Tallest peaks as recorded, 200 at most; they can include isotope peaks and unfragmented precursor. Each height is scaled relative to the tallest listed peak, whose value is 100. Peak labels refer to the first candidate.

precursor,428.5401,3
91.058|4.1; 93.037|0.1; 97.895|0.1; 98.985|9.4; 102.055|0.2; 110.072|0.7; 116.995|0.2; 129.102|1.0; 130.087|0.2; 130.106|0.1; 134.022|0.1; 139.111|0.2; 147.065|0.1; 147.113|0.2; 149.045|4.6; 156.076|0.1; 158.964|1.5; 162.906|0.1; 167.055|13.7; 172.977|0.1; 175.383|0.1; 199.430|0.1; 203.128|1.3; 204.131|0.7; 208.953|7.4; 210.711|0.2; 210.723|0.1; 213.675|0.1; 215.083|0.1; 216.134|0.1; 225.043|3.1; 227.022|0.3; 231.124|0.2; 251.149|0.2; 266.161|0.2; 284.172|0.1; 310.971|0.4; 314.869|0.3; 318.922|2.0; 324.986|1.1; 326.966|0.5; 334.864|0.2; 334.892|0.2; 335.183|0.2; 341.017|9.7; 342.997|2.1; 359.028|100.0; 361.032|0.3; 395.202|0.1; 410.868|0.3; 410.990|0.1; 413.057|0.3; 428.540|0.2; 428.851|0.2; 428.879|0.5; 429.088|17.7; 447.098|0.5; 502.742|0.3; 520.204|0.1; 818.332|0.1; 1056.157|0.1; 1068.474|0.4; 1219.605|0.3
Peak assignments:
147.113  y1
284.172  y2
818.332  y6
1068.474  y8
216.134  b2
129.102  y1-18
130.087  y1-17
266.161  y2-18
395.202  y3-18
335.183  b3-18
428.540  parent^3
102.055  immonium E
110.072  immonium H
130.106  y1-18 M+1
Ranked matches:
1. SKHLEEM(ox)EHK (60%)
Measured neutral mass: 1282.598 Da

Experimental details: Sample source (organism): Nitrososphaera viennensis EN76. Sample details: strain: EN76; material: membrane fraction; medium: freshwater medium with ammonium chloride and pyruvate; setting: continuous bioreactor culture; extract: n-dodecyl-beta-D-maltoside solubilised membrane proteins, gel bands. The protease here was trypsin. Note that the instrument was Q Exactive HF. Processing: isotope clusters collapsed and converted to charge 1; other peaks left as measured.